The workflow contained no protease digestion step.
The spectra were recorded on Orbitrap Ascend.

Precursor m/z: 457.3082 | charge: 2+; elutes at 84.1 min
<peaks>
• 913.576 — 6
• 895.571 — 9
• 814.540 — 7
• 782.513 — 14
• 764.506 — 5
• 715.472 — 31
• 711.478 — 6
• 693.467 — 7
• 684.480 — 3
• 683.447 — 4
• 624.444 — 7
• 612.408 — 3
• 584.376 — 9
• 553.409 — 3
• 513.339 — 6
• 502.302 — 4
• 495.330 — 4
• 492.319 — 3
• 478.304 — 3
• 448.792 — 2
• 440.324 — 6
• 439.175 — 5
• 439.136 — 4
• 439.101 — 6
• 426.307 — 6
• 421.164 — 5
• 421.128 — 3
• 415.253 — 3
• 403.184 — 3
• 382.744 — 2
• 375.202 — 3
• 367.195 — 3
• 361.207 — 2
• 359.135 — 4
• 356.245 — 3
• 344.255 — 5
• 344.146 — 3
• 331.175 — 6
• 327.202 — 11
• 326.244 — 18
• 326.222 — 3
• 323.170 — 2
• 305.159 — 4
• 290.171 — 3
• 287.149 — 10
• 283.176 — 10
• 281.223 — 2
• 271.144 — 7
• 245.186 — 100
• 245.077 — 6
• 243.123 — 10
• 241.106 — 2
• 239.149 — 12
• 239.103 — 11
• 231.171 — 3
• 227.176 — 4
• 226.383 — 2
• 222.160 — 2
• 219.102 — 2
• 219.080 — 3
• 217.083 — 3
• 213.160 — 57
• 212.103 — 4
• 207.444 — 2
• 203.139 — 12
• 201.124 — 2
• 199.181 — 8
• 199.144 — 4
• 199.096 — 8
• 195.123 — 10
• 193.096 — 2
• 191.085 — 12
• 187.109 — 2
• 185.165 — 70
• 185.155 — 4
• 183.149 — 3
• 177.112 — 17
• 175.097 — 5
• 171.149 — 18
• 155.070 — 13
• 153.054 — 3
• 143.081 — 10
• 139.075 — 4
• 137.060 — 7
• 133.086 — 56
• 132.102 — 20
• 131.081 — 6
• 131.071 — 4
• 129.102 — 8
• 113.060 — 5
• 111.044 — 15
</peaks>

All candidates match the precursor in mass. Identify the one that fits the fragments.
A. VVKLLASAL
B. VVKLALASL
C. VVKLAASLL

Chosen: A (VVKLLASAL). The matched b and y ions number 13 for A, 8 for B and 7 for C.

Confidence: almost certain, 99%
Fragment ions:
- y1, 132.102
- y2, 203.139
- y3, 290.171
- y4, 361.207
- y7, 715.472
- y8, 814.540
- b2, 199.144
- b4, 440.324
- b5, 553.409
- b6, 624.444
- b7, 711.478
- b7++, 356.245
- b8, 782.513
- b7-H2O, 693.467
- b8-H2O, 764.506
- a2, 171.149
- precursor-NH3++, 448.792